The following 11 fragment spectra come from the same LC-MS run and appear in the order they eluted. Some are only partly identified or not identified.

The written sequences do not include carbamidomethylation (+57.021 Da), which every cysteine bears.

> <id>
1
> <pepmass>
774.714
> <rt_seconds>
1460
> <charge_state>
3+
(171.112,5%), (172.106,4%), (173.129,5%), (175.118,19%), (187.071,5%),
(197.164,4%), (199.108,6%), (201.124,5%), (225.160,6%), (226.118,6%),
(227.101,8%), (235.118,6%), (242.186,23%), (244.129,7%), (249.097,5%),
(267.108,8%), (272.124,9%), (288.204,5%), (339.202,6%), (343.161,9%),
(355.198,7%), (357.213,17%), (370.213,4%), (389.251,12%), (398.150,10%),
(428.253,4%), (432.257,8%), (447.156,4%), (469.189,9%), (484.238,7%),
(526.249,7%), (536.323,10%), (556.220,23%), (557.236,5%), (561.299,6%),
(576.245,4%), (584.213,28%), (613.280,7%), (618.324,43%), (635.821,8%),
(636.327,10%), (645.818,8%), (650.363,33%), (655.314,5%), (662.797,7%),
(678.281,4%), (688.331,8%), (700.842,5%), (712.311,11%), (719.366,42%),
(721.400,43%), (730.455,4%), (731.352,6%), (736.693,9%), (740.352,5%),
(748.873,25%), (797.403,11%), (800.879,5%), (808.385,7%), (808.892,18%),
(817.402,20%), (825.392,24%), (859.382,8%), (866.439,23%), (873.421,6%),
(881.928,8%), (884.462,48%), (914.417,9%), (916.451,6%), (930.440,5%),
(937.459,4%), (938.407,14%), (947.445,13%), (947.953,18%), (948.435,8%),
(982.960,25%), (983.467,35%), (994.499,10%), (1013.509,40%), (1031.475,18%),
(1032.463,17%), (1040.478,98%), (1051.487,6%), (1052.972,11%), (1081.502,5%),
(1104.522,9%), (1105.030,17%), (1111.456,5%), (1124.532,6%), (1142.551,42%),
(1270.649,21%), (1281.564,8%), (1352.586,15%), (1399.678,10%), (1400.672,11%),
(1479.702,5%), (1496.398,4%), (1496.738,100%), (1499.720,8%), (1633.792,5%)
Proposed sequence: LKDAMEHPEKEEYANFTIR picked at isotope +1
P(correct): 0.99
Fragment ions: y1 at 175.118; internal-DA at 187.071; internal-PE-CO at 199.108; b2-NH3 at 225.160; internal-PE at 227.101; internal-HP at 235.118; b2 at 242.186; internal-KD at 244.129; internal-EH-H2O at 249.097; internal-EH at 267.108; y2 at 288.204; b3-H2O at 339.202; internal-PEK at 355.198; b3 at 357.213; y3 at 389.251; internal-MEH at 398.150; b4 at 428.253; internal-DAME at 447.156; internal-AMEH at 469.189; internal-PEKE at 484.238; b9²⁺ at 526.249; y4 at 536.323; internal-PEKEE at 613.280; y10²⁺ at 635.821; y10²⁺ isotope at 636.327; b11-H2O²⁺ at 645.818; y5 at 650.363; b6 at 688.331; y6 at 721.400; y12-NH3²⁺ at 740.352; y12²⁺ at 748.873; a7 at 797.403; b13²⁺ at 800.879; y13-H2O²⁺ at 808.385; y13-NH3²⁺ at 808.892; y13²⁺ at 817.402; b7 at 825.392; y14-NH3²⁺ at 873.421; y14²⁺ at 881.928; y7 at 884.462; y15²⁺ at 947.445; y15²⁺ isotope at 947.953; y16²⁺ at 982.960; y16²⁺ isotope at 983.467; y8 at 1013.509; y17-H2O²⁺ at 1031.475; y17²⁺ at 1040.478; b9 at 1051.487; y18²⁺ at 1104.522; y18²⁺ isotope at 1105.030; y9-H2O at 1124.532; y9 at 1142.551; y10 at 1270.649; y11 at 1399.678; y11 isotope at 1400.672; y12-NH3 at 1479.702; y12 at 1496.738; y13 at 1633.792

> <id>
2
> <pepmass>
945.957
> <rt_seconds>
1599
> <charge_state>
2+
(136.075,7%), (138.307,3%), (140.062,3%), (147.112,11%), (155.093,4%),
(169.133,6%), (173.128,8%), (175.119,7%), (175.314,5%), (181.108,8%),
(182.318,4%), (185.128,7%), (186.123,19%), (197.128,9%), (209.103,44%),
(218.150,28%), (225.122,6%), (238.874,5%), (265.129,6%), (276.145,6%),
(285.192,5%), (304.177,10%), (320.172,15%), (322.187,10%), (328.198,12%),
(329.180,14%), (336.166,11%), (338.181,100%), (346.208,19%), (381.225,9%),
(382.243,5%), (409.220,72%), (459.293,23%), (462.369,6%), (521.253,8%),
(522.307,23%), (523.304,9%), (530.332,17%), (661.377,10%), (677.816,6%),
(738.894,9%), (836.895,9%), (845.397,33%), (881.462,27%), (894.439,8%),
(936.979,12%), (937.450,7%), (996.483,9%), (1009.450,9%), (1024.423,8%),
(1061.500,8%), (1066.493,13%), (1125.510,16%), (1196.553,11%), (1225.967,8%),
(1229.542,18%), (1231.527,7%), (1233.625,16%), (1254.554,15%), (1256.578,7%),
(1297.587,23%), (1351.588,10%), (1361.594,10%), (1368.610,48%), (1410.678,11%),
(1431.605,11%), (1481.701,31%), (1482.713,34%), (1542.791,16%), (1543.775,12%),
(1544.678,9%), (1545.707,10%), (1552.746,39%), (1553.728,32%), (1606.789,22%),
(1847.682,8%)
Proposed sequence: TVHAINEEDGYMALQAK picked at isotope +1
P(correct): 0.99
Fragment ions: Imm-Y at 136.075; y1 at 147.112; a2 at 173.128; internal-HA-CO at 181.108; internal-AI at 185.128; internal-HA at 209.103; y2 at 218.150; b3-H2O at 320.172; internal-HAI at 322.187; y3-H2O at 328.198; y3-NH3 at 329.180; b3 at 338.181; y3 at 346.208; a4 at 381.225; b4 at 409.220; y4 at 459.293; b5 at 522.307; y5 at 530.332; y6 at 661.377; b15²⁺ at 836.895; y15²⁺ at 845.397; y8 at 881.462; b8 at 894.439; y9 at 996.483; b9 at 1009.450; b10 at 1066.493; y10 at 1125.510; b11 at 1229.542; y11 at 1254.554; y12-NH3 at 1351.588; y12 at 1368.610; b13 at 1431.605; y13 at 1481.701; y13 isotope at 1482.713; b14 at 1544.678; y14 at 1552.746

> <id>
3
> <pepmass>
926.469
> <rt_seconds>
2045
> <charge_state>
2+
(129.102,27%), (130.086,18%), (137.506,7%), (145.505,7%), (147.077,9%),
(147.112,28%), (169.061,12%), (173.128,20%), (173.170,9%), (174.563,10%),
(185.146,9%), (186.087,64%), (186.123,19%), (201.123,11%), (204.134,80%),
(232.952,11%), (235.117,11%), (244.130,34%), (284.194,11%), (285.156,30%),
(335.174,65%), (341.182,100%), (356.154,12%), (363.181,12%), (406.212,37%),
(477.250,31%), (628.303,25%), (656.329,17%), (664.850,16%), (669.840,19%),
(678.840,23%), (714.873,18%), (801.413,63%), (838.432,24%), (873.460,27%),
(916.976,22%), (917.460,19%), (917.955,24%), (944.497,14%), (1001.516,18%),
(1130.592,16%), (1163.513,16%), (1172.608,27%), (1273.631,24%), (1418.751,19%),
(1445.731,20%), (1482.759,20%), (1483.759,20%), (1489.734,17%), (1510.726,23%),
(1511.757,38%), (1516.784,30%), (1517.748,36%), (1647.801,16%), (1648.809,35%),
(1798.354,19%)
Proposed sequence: SITDRLDSLGNTTAAMGK picked at isotope +1
P(correct): 0.99
Fragment ions: y1-H2O at 129.102; y1-NH3 at 130.086; y1 at 147.112; a2 at 173.128; y2-H2O at 186.123; b2 at 201.123; y2 at 204.134; internal-TAA at 244.130; internal-LGN at 285.156; y3 at 335.174; y4 at 406.212; y5 at 477.250; b13-H2O²⁺ at 678.840; b7 at 801.413; y17-H2O²⁺ at 873.460; p-H2O²⁺ at 916.976; p-NH3²⁺ at 917.460; p-NH3²⁺ isotope at 917.955; b9 at 1001.516; b11 at 1172.608; b12 at 1273.631; b14 at 1445.731; b15 at 1516.784; b16 at 1647.801; b16 isotope at 1648.809

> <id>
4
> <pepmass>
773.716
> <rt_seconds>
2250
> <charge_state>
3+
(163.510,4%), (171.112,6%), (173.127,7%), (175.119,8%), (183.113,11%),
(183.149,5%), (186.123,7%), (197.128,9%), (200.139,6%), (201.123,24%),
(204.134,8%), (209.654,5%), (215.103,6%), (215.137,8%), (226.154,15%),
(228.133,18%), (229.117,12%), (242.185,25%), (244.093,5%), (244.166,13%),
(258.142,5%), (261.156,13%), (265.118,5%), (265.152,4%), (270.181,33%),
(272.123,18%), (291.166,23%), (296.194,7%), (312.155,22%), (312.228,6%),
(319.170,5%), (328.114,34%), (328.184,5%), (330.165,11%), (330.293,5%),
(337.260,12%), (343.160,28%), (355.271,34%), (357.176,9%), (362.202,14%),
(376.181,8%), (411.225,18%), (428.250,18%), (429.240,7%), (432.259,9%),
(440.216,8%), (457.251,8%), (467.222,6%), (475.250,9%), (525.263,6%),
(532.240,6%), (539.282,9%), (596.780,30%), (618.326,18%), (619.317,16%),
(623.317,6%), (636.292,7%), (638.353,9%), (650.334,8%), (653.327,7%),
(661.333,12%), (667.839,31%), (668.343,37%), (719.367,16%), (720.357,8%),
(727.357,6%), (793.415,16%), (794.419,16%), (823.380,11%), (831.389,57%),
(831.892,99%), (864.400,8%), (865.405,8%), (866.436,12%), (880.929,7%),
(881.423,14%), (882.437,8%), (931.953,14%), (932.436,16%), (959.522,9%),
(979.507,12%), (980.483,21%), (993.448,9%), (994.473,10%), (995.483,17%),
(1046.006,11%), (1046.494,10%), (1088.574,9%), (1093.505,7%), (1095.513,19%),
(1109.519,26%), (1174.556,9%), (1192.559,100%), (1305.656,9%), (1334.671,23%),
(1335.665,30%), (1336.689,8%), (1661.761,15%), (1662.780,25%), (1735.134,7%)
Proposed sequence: AGVDLTVPDDPKNSDGLNFASGK picked at isotope +2
P(correct): 0.99
Fragment ions: y2-H2O at 186.123; a3 at 200.139; y2 at 204.134; b3 at 228.133; internal-GVD at 272.123; y3 at 291.166; y6²⁺ at 312.155; internal-PDD at 328.114; internal-VDL at 328.184; internal-DLT at 330.165; b4 at 343.160; y4 at 362.202; b6-H2O at 539.282; y12²⁺ at 619.317; y6 at 623.317; b7-H2O at 638.353; b13-NH3²⁺ at 653.327; y13²⁺ at 667.839; y13²⁺ isotope at 668.343; y7-NH3 at 719.367; y8 at 793.415; y8 isotope at 794.419; y16²⁺ at 831.389; y16²⁺ isotope at 831.892; y17²⁺ at 880.929; y17²⁺ isotope at 881.423; y10 at 995.483; y11 at 1109.519; y13 at 1334.671; y13 isotope at 1335.665; y16 at 1661.761

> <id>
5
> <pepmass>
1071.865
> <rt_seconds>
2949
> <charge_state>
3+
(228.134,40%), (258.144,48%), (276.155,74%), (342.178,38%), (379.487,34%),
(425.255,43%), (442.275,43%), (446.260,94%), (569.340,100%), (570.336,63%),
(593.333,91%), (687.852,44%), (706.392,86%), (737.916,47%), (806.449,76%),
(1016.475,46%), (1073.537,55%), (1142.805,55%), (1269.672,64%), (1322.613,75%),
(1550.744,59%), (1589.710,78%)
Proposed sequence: KNNLVHVM[+15.9949]DGYFDQGAHHLNVNVFGIEK picked at isotope +2
P(correct): 0.50
Other candidates: KNNLVHVM[+15.9949]DGYFDQGAHHLN[+0.9840]VNVFGIEK picked at isotope +1 (0.15); KNNLVHVMDGYFDQGAH[+15.9949]HLNVNVFGIEK picked at isotope +2 (0.10); KNNLVHVMDGYFDQGAHH[+15.9949]LNVNVFGIEK picked at isotope +2 (0.10)
Fragment ions under the best match: internal-NL at 228.134; y2-H2O at 258.144; y2 at 276.155; internal-NNL at 342.178; y4 at 446.260; b5 at 569.340; y5 at 593.333; b6 at 706.392; y7 at 806.449; y11 at 1269.672

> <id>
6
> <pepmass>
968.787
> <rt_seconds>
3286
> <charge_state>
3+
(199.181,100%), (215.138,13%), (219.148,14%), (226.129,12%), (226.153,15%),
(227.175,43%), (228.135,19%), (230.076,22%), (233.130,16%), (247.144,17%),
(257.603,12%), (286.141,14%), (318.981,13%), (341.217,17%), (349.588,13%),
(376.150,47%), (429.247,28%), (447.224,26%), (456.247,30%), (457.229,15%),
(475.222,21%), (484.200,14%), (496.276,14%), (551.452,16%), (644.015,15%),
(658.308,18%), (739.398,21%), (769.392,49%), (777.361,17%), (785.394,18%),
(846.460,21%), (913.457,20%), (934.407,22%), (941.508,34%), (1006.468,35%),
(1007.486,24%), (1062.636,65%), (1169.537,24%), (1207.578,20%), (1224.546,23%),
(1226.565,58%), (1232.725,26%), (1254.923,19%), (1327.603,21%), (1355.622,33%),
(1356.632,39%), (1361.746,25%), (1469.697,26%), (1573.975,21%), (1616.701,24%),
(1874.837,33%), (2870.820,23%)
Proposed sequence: LINDPYDVVEEM[+15.9949]LEGYCAAHASYVK picked at isotope +2
P(correct): 0.80
Other candidates: LINDP[+15.9949]YDVVEEMLEGYCAAHASYVK picked at isotope +2 (0.05)
Fragment ions under the best match: a2 at 199.181; b2 at 227.175; b3 at 341.217; internal-DPY at 376.150; b4 at 456.247; internal-VVEE at 457.229; internal-PYDV at 475.222; y4 at 496.276; y8 at 846.460; y9 at 1006.468; y10 at 1169.537; y11 at 1226.565; y12 at 1355.622; y12 isotope at 1356.632

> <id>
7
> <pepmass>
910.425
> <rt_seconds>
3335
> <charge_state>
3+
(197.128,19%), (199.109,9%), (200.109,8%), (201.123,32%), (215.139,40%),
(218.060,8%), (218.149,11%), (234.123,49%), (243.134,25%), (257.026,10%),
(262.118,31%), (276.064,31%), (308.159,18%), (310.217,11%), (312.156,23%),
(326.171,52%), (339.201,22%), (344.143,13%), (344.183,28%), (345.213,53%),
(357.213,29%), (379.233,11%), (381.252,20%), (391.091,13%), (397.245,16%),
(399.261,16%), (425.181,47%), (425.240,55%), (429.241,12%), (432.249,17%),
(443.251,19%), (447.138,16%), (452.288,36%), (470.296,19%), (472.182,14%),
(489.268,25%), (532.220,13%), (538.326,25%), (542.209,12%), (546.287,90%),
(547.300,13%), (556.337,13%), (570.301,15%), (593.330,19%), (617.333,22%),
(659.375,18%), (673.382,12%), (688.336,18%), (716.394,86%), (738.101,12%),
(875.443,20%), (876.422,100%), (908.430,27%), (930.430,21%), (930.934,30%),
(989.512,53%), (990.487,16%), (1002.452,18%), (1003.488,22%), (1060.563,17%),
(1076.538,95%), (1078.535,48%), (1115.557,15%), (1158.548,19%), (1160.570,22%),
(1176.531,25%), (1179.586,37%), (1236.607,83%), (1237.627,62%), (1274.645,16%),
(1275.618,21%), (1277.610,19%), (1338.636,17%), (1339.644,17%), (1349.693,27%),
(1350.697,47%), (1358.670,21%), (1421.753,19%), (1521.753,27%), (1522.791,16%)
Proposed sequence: EITVLSEDDLDCDFSLCGLGGSPTK picked at isotope +1
P(correct): 0.90
Fragment ions: a2 at 215.139; b2 at 243.134; b3-H2O at 326.171; internal-DDL at 344.143; b3 at 344.183; y3 at 345.213; internal-DCD at 391.091; b4-H2O at 425.240; y4 at 432.249; b4 at 443.251; internal-SEDD at 447.138; y5 at 489.268; b5-H2O at 538.326; y6 at 546.287; b5 at 556.337; y7 at 659.375; y8 at 716.394; y9 at 876.422; y10 at 989.512; b9 at 1002.452; y11 at 1076.538; b10 at 1115.557; y13 at 1338.636; y13 isotope at 1339.644

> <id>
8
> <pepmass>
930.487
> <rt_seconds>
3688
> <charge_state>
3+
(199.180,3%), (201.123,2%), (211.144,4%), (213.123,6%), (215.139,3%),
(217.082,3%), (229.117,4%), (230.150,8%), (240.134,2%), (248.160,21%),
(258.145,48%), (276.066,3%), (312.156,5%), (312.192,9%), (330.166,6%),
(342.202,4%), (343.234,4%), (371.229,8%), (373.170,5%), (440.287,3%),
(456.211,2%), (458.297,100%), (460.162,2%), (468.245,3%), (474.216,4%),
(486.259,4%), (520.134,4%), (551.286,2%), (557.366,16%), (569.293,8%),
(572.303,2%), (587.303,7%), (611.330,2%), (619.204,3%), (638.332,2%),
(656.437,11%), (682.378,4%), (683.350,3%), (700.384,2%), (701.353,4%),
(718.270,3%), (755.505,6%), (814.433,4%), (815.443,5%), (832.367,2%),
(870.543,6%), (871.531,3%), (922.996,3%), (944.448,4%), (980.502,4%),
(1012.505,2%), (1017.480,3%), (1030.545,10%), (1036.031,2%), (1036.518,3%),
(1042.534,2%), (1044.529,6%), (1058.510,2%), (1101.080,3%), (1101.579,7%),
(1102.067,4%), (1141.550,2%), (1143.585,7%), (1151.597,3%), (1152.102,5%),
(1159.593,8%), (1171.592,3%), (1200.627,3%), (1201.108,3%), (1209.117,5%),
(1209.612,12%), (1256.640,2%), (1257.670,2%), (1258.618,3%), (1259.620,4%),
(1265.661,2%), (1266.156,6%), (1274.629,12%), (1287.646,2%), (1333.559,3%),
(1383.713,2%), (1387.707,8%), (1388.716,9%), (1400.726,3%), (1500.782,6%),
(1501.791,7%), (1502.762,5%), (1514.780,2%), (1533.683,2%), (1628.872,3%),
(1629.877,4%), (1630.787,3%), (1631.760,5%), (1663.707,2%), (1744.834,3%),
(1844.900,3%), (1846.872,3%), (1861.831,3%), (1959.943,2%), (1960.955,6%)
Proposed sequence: SGLLDTIEDNTKLLDECDVVVPITK picked at isotope +2
P(correct): 0.99
Fragment ions: internal-LD-CO at 201.123; internal-PI at 211.144; internal-TI at 215.139; internal-DT at 217.082; internal-LD at 229.117; a3 at 230.150; b3-H2O at 240.134; y2 at 248.160; b3 at 258.145; internal-CD at 276.066; internal-LDT-H2O at 312.156; internal-PIT at 312.192; internal-LDT at 330.166; internal-LLD at 342.202; y3-H2O at 343.234; b4 at 371.229; y4-H2O at 440.287; y4 at 458.297; b5-H2O at 468.245; b5 at 486.259; internal-DECD at 520.134; y5 at 557.366; b6-H2O at 569.293; b6 at 587.303; y6 at 656.437; b7-H2O at 682.378; b7 at 700.384; y7 at 755.505; y8 at 870.543; b9 at 944.448; y9 at 1030.545; y18-NH3²⁺ at 1036.031; y18²⁺ at 1044.529; b10 at 1058.510; y19²⁺ at 1101.080; y19²⁺ isotope at 1101.579; b11-H2O at 1141.550; y20²⁺ at 1151.597; y20²⁺ isotope at 1152.102; y10 at 1159.593; y21²⁺ at 1209.117; y21²⁺ isotope at 1209.612; y11-H2O at 1256.640; y22²⁺ at 1265.661; y22²⁺ isotope at 1266.156; y11 at 1274.629; b12 at 1287.646; b13-NH3 at 1383.713; y12 at 1387.707; y12 isotope at 1388.716; b13 at 1400.726; y13 at 1500.782; y13 isotope at 1501.791; y14 at 1628.872; y14 isotope at 1629.877

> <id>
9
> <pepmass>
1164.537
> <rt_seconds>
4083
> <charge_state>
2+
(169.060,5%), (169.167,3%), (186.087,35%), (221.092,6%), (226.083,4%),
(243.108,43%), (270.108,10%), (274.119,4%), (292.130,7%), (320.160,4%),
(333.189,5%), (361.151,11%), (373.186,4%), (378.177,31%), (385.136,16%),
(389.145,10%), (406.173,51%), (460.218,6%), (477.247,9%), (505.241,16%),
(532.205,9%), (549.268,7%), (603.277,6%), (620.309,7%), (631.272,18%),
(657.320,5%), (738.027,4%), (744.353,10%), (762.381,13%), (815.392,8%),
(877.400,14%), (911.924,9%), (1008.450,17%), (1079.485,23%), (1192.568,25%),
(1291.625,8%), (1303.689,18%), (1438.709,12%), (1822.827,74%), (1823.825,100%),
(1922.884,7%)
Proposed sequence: NAGYVPGDDFVLAMDAAASEWK picked at isotope +1
P(correct): 0.99
Fragment ions: b2-NH3 at 169.060; b2 at 186.087; internal-GY at 221.092; b3-NH3 at 226.083; b3 at 243.108; internal-PGD at 270.108; internal-AGY at 292.130; internal-GYV at 320.160; y2 at 333.189; a4 at 378.177; internal-PGDD at 385.136; b4-NH3 at 389.145; b4 at 406.173; a5 at 477.247; b5 at 505.241; internal-PGDDF at 532.205; y4 at 549.268; y5-NH3 at 603.277; y5 at 620.309; internal-PGDDFV at 631.272; y7 at 762.381; y8 at 877.400; y17²⁺ at 911.924; y9 at 1008.450; y10 at 1079.485; y11 at 1192.568; y12 at 1291.625; y13 at 1438.709; y17 at 1822.827; y17 isotope at 1823.825

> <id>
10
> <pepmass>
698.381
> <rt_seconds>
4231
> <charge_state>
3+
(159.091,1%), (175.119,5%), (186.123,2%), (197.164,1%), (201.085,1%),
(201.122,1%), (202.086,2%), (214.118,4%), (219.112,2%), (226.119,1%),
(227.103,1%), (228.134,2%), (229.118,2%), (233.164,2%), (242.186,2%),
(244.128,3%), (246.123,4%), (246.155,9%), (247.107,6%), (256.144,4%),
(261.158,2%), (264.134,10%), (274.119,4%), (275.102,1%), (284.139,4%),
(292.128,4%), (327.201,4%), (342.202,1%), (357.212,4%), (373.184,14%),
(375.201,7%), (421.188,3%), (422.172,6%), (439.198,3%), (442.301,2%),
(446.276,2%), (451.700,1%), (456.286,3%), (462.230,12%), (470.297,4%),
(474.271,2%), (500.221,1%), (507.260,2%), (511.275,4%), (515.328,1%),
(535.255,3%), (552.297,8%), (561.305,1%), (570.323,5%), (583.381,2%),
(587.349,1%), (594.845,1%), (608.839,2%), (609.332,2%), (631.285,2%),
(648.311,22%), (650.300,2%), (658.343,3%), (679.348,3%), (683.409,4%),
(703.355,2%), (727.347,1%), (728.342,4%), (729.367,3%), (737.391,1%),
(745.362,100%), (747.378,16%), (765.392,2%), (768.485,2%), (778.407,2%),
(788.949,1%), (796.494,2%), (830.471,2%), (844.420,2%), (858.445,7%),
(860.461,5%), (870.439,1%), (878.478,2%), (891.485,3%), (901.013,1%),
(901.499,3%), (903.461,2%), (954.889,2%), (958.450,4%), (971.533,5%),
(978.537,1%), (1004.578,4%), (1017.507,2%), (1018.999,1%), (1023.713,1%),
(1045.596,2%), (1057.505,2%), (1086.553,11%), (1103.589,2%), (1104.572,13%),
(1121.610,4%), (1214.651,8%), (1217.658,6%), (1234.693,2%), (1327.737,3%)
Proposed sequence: QYFINVIKDLIPWSEAR picked at isotope +1
P(correct): 0.99
Fragment ions: Imm-W at 159.091; y1 at 175.119; internal-NV-CO at 186.123; internal-EA at 201.085; internal-DL-CO at 201.122; internal-NV at 214.118; internal-IN at 228.134; internal-DL at 229.118; internal-FI-CO at 233.164; internal-IK at 242.186; internal-KD at 244.128; y2 at 246.155; internal-PW-CO at 256.144; internal-FI at 261.158; a2 at 264.134; b2-H2O at 274.119; b2-NH3 at 275.102; internal-PW at 284.139; b2 at 292.128; internal-INV at 327.201; internal-DLI at 342.202; internal-IKD at 357.212; y6²⁺ at 373.184; y3 at 375.201; b3-H2O at 421.188; b3-NH3 at 422.172; b3 at 439.198; y4 at 462.230; internal-IKDL at 470.297; internal-FINV at 474.271; b4-NH3 at 535.255; b9-H2O²⁺ at 552.297; b9²⁺ at 561.305; b10-H2O²⁺ at 608.839; b10-NH3²⁺ at 609.332; y5-NH3 at 631.285; y5 at 648.311; y6-H2O at 727.347; y6-NH3 at 728.342; y6 at 745.362; b6-H2O at 747.378; b6 at 765.392; y7 at 858.445; b7-H2O at 860.461; b7 at 878.478; y15²⁺ at 901.013; y8 at 971.533; y9 at 1086.553; b9-H2O at 1103.589; b9-NH3 at 1104.572; b9 at 1121.610; y10 at 1214.651; b10-NH3 at 1217.658; b10 at 1234.693; y11 at 1327.737

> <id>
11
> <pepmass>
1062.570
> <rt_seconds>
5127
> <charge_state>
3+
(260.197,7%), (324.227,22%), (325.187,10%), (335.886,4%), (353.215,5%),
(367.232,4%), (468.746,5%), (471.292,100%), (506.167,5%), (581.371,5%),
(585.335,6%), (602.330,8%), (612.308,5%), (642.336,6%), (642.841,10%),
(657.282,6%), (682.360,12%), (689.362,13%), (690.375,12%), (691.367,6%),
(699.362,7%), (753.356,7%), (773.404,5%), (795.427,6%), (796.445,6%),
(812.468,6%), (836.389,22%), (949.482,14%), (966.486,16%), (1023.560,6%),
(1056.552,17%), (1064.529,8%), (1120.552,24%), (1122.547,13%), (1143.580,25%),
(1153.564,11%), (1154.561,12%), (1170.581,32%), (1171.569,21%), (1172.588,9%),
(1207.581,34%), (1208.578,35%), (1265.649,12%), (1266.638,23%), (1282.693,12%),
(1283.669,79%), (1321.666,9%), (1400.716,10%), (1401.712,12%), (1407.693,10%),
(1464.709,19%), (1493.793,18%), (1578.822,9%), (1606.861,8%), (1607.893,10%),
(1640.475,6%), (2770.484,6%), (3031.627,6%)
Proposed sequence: IGFPVANIEDNIPLLIGSISGNIM[+15.9949]SMPNLK picked at isotope +2
P(correct): 0.99
Fragment ions: y2 at 260.197; internal-IPL at 324.227; internal-NIP at 325.187; y4 at 471.292; b6 at 585.335; y5 at 602.330; b7-NH3 at 682.360; y6 at 689.362; b8-NH3 at 795.427; b8 at 812.468; y7 at 836.389; y8 at 949.482; b10 at 1056.552; y10 at 1120.552; y11-CH4SO at 1143.580; b11-NH3 at 1153.564; b11-NH3 isotope at 1154.561; b11 at 1170.581; y11 at 1207.581; y11 isotope at 1208.578; b12-H2O at 1265.649; b12-NH3 at 1266.638; b12 at 1283.669; y14-CH4SO at 1400.716; y14-CH4SO isotope at 1401.712; y13 at 1407.693; y14 at 1464.709; b14 at 1493.793; b15 at 1606.861

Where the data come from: Species in the dataset: Anaerostipes caccae and Pseudoramibacter alactolyticus. The sample: material: cells; time: mid-exponential phase. Digestion of the proteins employed trypsin. Mass spectrometer: Q Exactive. Fragmentation method: HCD.